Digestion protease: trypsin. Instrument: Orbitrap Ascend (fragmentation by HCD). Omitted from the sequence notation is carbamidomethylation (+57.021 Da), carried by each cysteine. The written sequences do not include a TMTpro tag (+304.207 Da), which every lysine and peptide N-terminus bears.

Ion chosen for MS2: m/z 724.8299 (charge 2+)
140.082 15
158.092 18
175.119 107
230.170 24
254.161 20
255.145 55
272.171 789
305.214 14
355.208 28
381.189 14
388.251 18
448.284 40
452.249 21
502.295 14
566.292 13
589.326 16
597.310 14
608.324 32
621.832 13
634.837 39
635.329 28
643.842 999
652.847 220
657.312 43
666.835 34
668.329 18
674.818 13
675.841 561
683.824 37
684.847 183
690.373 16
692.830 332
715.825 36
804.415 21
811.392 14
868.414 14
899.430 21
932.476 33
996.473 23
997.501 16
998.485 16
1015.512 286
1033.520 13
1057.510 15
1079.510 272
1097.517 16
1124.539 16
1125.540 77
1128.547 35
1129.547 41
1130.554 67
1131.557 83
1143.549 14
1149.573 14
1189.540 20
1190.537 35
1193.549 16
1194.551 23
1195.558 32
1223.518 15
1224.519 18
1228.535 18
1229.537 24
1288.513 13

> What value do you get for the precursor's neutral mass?
First m/z − 1.00728, then × 2: 1447.645 Da.

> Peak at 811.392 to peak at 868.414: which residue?
Gap: 57.022 | Match: glycine (G) | Residue mass: 57.021

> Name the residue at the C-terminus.
R (arginine).

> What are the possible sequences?
* M[Oxidation]NSTGGQT[Phospho]PR (99%)

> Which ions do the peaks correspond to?
175.119	y1
272.171	y2
452.249	b1
566.292	b2
811.392	b5
868.414	b6
996.473	b7
158.092	y1-NH3
254.161	y2-H2O
255.145	y2-NH3
355.208	y3-H3PO4
597.310	y6-H3PO4
899.430	y9-H3PO4
502.295	b2-CH4SO
589.326	b3-CH4SO
690.373	b4-CH4SO
804.415	b6-CH4SO
932.476	b7-CH4SO
1079.510	b8-H3PO4
675.841	p-H3PO4++
692.830	p-CH4SO++
715.825	p-H2O++
305.214	cleaved tag

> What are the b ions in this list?
b1, b2, b5, b6 and b7.

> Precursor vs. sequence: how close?
That is an error of +0.1 ppm, since the calculated m/z is 724.8298.

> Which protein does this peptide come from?
Protein IWS1 homolog (IWS1, Q96ST2), residues 718 to 727.

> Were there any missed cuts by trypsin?
Count: 0.